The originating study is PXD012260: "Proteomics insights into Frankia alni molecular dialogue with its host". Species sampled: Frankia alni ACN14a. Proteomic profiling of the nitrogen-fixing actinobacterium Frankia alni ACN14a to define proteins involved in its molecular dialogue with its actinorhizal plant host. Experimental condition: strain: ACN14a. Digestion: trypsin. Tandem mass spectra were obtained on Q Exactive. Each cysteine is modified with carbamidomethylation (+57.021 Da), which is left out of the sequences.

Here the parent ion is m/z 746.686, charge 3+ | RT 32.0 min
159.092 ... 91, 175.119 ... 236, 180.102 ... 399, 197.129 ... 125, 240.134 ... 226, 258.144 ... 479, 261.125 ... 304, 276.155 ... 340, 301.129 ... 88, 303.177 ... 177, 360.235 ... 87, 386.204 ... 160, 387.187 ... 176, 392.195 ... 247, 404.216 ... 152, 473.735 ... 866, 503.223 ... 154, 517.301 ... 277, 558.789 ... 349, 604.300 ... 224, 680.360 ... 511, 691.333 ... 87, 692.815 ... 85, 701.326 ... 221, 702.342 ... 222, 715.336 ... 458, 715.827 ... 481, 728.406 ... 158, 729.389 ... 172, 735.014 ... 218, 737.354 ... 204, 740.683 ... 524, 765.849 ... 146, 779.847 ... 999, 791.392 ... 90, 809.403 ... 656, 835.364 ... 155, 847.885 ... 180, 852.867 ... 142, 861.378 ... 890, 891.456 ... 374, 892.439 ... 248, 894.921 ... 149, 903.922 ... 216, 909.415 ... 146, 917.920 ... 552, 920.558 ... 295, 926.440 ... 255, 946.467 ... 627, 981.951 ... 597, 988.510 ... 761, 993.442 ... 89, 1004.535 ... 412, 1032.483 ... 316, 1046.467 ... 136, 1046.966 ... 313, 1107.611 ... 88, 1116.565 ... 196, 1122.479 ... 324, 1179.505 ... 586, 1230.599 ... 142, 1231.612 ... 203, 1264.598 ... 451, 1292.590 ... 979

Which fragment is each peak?
y2+ +EK 276.16 | y3+ +Q 404.22 | y4+ +L 517.30 | y5+ +Y 680.36 | y6+ +E 809.40 | y7+ +H 946.47 | y7++ 473.74 | y9+ +GL 1116.57 | y9++ 558.79 | y12++ +GTE 702.34 | y18++ 1032.48 | b8+ 835.36 | b10+ +GT 993.44 | b11+ +E 1122.48 | b12+ +G 1179.51 | b13+ +L 1292.59 | b14++ +H 715.34 | b15++ +E 779.85 | b16++ +Y 861.38 | b17++ +L 917.92 | b18++ +Q 981.95 | b19++ +E 1046.47 | y2-H2O+ 258.14 | y3-H2O+ 386.20 | y3-NH3+ 387.19 | y6-H2O+ 791.39 | b16-NH3++ 852.87 | b17-NH3++ 909.42 | a13+ 1264.60 | p-H2O+++ 740.68 | b19++ isotope 1046.97

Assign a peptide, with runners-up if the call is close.
SSGFGRENGTEGLHEYLQEK
Confidence: 0.99
Other possibilities: n/a
Further peaks fit a co-eluting peptide: TDNGVLSLTDDKGR/2 at m/z 745.88, with y1+ 175.12 | y3+ 360.24 | y6+ 691.33 | y8+ 891.46 | y9+ 1004.54